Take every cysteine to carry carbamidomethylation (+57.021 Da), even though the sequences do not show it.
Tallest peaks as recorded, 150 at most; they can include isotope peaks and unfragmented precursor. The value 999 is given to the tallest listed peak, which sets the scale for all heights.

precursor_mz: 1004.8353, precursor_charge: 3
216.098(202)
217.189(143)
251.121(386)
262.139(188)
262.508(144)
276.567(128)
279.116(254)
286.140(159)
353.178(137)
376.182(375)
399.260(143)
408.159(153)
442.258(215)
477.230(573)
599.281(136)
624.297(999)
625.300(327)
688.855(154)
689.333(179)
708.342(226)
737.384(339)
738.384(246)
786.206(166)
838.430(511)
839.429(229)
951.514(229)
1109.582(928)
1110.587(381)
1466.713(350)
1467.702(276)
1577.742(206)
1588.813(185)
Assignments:
262.139: y2 +DK
376.182: y3 +N
477.230: y4 +T
624.297: y5 +F
737.384: y6 +L
838.430: y7 +T
951.514: y8 +L
1109.582: y10 +GT
1466.713: y13 +DNQ
279.116: b2 +FM
408.159: b3 +E
1577.742: y14-NH3
689.333: b6-H2O
251.121: a2
216.098: internal TN
286.140: internal VAD
399.260: internal SLVV
625.300: y5 isotope
738.384: y6 isotope
839.429: y7 isotope
1110.587: y10 isotope
Candidate sequences:
* FMESLVVADIAELQDNQGTLTLFTNDK, probability 90%
Mass error: +1.4 ppm
Explained intensity: 79%
Bond coverage: 11 of 26
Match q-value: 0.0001
Protein: Aminomethyltransferase (AMT, A0A671YXI7)
Measured neutral mass: 3011.484 Da

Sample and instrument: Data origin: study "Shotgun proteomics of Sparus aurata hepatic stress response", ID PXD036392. The sample derives from Sparus aurata. The sample: material: liver; trial: overcrowding; time: 54 days. Proteolysis was carried out with trypsin. Spectrometer: Q Exactive.